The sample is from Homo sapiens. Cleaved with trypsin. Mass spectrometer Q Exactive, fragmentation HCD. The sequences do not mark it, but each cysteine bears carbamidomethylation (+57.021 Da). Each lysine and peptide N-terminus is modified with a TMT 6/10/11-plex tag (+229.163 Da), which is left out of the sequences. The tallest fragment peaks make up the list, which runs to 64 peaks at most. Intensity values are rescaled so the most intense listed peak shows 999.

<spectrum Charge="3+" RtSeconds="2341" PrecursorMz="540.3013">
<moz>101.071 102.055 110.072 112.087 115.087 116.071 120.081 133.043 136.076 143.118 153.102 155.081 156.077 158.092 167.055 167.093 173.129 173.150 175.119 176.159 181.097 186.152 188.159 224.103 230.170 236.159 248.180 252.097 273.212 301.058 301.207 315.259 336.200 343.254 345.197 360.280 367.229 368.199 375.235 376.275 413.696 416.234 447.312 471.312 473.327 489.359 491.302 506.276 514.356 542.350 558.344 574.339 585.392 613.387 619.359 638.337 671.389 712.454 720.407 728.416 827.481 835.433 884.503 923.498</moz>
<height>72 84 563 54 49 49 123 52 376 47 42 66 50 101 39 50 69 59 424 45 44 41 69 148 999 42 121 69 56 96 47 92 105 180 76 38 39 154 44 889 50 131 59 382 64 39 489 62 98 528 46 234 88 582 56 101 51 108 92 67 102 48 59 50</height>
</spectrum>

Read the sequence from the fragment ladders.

Precursor (3+) at m/z 540.3013: neutral mass 1617.882 Da.

The y ladder begins at 19.018 (water plus a proton) and is read from the C-terminus:
y1 376.275: +357.257 = K(+229.16)
y2 491.302: +115.027 = D
y3 638.337: +147.035 = M(+15.99)
Step from the last y ion to MH+: 980.55 = a gap (residues unknown)

The b series goes from the N-terminus, and its starting value is a proton (1.007):
b1 343.254: +342.247 = L/I with the terminal +229.16
b2 471.312: +128.058 = Q
b3 542.350: +71.038 = A
b4 613.387: +71.037 = A
b5 712.454: +99.067 = V
b6 827.481: +115.027 = D
b7 884.503: +57.022 = G

From b 884.503, y 638.337 and the neutral mass: 97.06 = P

Spectrum assigned to LQAAVDGPM[Oxidation]DK (calc. 1617.880 Da). The steps do not tell L from I, so the letters chosen there are not shown by the ladders.

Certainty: almost certain, 99%
Identified fragments:
230.170: cleaved tag
376.275: y(1)
613.387: b(4)
542.350: b(3)
491.302: y(2)
471.312: b(2)
574.339: y(3)-CH4SO
343.254: b(1)
368.199: y(4)++
712.454: b(5)
336.200: y(4)-CH4SO++
827.481: b(6)
638.337: y(3)
514.356: a(3)
315.259: a(1)
585.392: a(4)
101.071: immonium Q
728.416: y(5)-CH4SO
155.081: int GP
884.503: b(7)
671.389: y(4)-CH4SO